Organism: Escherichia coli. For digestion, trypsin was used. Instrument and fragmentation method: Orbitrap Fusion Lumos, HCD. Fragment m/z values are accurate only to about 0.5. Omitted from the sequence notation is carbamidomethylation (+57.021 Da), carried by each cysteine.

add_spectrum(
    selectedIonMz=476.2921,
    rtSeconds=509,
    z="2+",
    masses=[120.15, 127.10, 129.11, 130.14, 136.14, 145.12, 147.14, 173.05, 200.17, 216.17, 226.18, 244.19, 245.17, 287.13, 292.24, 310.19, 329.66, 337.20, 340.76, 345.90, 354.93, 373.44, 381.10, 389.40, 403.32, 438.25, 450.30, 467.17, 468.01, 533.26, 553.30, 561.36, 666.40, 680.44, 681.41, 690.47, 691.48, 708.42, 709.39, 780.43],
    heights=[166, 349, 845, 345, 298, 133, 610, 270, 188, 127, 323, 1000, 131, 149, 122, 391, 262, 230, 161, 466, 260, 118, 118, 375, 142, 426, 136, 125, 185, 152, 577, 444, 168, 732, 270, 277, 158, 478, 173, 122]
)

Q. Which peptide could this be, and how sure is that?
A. RIYKFPK, probability 90%

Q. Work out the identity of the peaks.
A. y1 at 147.14, y2 at 244.19, b4 at 561.36, b5 at 708.42, b5²⁺ at 354.93, b6²⁺ at 403.32, y2-H2O at 226.18, b5-H2O at 690.47, a1 at 129.11, prec-H2O²⁺ at 467.17, imm. F at 120.15, imm. Y at 136.14, b5-H2O isotope at 691.48, b5 isotope at 709.39